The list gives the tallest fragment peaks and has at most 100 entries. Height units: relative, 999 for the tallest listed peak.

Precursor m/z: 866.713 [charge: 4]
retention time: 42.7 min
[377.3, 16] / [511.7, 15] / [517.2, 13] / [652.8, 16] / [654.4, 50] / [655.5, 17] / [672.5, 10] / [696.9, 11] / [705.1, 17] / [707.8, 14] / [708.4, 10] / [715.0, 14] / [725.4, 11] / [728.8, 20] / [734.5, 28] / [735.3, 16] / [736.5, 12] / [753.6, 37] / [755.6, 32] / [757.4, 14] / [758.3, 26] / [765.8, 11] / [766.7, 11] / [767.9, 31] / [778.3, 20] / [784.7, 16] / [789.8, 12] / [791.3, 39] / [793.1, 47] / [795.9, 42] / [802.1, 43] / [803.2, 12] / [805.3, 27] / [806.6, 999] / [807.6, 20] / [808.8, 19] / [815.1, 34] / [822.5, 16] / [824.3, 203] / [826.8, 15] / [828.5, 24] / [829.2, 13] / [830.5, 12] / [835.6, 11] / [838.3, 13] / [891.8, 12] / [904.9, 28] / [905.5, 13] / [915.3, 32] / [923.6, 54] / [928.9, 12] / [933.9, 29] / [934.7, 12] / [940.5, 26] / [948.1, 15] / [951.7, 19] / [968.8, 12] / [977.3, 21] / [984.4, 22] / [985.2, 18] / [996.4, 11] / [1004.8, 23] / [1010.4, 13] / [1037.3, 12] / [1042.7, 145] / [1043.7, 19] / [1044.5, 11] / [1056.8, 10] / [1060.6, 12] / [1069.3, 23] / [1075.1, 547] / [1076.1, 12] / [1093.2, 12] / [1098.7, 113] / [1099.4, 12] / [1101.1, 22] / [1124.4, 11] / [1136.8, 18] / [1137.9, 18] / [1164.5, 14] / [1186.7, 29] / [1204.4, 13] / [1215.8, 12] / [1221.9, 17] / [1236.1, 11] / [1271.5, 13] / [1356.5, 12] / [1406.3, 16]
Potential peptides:
1. GLAPPVSVALEGQSQQAVTVTSLADVAVVHLNDR and a sodium ion in place of a proton (+21.982 Da), position not fixed by the fragments 90%
From protein: Lipoprotein (MXAN_5683, Q1D0K2)
Precursor neutral mass: 3462.823 Da
Explained peaks: 1075.1 = y31(3+), 1042.7 = y30(3+), 1098.7 = y32(3+), 923.6 = y8, 654.4 = y5, 753.6 = y6, 755.6 = y14(2+), 915.3 = y26(3+), 940.5 = y18(2+), 828.5 = b17(2+), 977.3 = y28(3+), 655.5 = y5 M+1

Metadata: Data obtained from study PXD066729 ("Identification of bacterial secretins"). The study identifies the proteins forming slime-secreting nozzle structures in gliding myxobacteria and cyanobacteria. Nozzle-enriched fractions from cell envelopes of Myxococcus xanthus and several filamentous cyanobacteria were purified by density gradients and analysed by mass spectrometry to identify PilQ/GspD family secretins. The sample: organism: Microcoleus autumnalis (Phormidium autumnale); material: cell envelope. For digestion, trypsin was used. These are CID spectra acquired on LTQ Orbitrap Elite. Fragment m/z values are accurate only to about 0.5.